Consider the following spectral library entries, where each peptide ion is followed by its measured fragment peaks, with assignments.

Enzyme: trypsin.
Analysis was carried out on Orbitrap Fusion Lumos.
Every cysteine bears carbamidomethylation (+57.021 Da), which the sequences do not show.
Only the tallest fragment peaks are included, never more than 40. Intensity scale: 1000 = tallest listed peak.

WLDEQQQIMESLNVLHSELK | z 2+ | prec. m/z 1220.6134
- [110.071] 130 (immonium H)
- [159.091] 293 (immonium W)
- [170.060] 155
- [200.142] 137
- [217.081] 149 (ES internal)
- [240.098] 319
- [245.076] 291 (DE internal)
- [255.149] 239
- [257.124] 416 (QQ internal)
- [260.196] 175 (y2)
- [272.175] 788 (a2)
- [300.171] 347 (b2)
- [354.142] 149 (HSE internal)
- [368.156] 284
- [373.136] 322 (DEQ internal)
- [398.171] 271
- [415.197] 304 (b3)
- [467.224] 284 (LHSE internal)
- [476.270] 478 (y4)
- [544.241] 224 (b4)
- [561.264] 129
- [595.321] 286 (y5-H2O)
- [613.332] 1000 (y5)
- [672.299] 273 (b5)
- [726.412] 789 (y6)
- [742.337] 123
- [800.356] 253 (b6)
- [825.487] 302 (y7)
- [880.454] 121
- [924.467] 131
- [928.420] 135 (b7)
- [939.522] 358 (y8)
- [1052.607] 282 (y9)
- [1122.571] 120
- [1139.635] 381 (y10)
- [1253.610] 157
- [1268.681] 437 (y11)
- [1399.726] 585 (y12)
- [1400.712] 540
- [1512.801] 500 (y13)
Estimated probability: 99%

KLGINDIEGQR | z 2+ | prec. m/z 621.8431
- [110.071] 66
- [129.102] 313
- [136.075] 65
- [166.053] 400
- [175.119] 82 (y1)
- [185.128] 34
- [197.128] 39
- [197.164] 59
- [200.139] 53
- [201.123] 56
- [224.176] 44 (b2-H2O)
- [228.135] 58
- [242.187] 36 (b2)
- [265.121] 396
- [270.145] 38
- [312.177] 43 (b6-H2O(2+))
- [360.198] 69 (y3)
- [384.295] 39
- [395.230] 35
- [461.245] 69
- [466.239] 57
- [489.244] 47 (y4)
- [535.265] 45
- [553.276] 39
- [602.325] 124 (y5)
- [613.327] 51 (precursor-NH3(2+))
- [634.330] 120
- [652.340] 61
- [717.352] 50 (y6)
- [781.382] 210
- [831.391] 227 (y7)
- [842.372] 50
- [878.436] 53
- [944.477] 66 (y8)
- [958.414] 44
- [977.504] 63
- [978.500] 70
- [1001.501] 546 (y9)
- [1114.583] 265 (y10)
- [1242.683] 1000 (precursor)
Estimated probability: 99%

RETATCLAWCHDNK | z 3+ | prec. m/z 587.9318
- [110.071] 394 (immonium H)
- [129.102] 668 (y1-H2O)
- [133.043] 202 (immonium C(cam))
- [147.113] 110 (y1)
- [159.091] 173 (immonium W)
- [166.061] 348
- [204.134] 97
- [223.155] 148
- [233.127] 100
- [234.123] 220
- [239.114] 101
- [240.134] 111
- [251.150] 630
- [261.155] 309 (y2)
- [364.164] 274
- [458.236] 151 (b4)
- [493.205] 125
- [513.245] 194 (y4)
- [541.273] 149 (b5-H2O)
- [559.283] 199 (b5)
- [606.290] 171
- [610.295] 93
- [613.288] 107
- [628.304] 230
- [673.271] 222 (y5)
- [719.312] 494 (b6)
- [766.319] 288
- [804.404] 151 (a7)
- [832.397] 160 (b7)
- [837.359] 374
- [859.347] 352 (y6)
- [875.438] 107 (a8)
- [903.431] 267 (b8)
- [930.387] 266 (y7)
- [1000.419] 175
- [1097.473] 1000
- [1411.635] 136
- [1494.668] 97
- [1501.628] 150 (b12)
- [1512.679] 493
Estimated probability: 99%

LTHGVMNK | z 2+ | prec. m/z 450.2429
- [104.052] 77 (immonium M)
- [110.071] 371 (immonium H)
- [129.102] 93 (y1-H2O)
- [130.086] 50 (y1-NH3)
- [131.117] 45
- [147.112] 41 (y1)
- [155.082] 88
- [158.092] 51
- [175.118] 125
- [187.145] 87 (a2)
- [199.180] 77
- [215.137] 38 (b2)
- [221.101] 38 (TH-H2O internal)
- [223.155] 67
- [239.114] 90 (TH internal)
- [243.133] 42
- [251.151] 119
- [258.143] 73
- [267.109] 38
- [269.167] 44
- [275.171] 48
- [306.159] 269
- [316.173] 40
- [334.185] 35 (b3-H2O)
- [352.197] 48 (b3)
- [375.233] 97
- [376.680] 37
- [380.194] 42
- [384.696] 50 (y7-H2O(2+))
- [413.215] 43
- [435.200] 228
- [548.284] 600 (y5)
- [575.348] 100
- [673.353] 42
- [685.344] 1000 (y6)
- [689.392] 55
- [701.337] 160
- [785.395] 54
- [786.387] 251 (y7)
- [786.407] 248
Estimated probability: 95%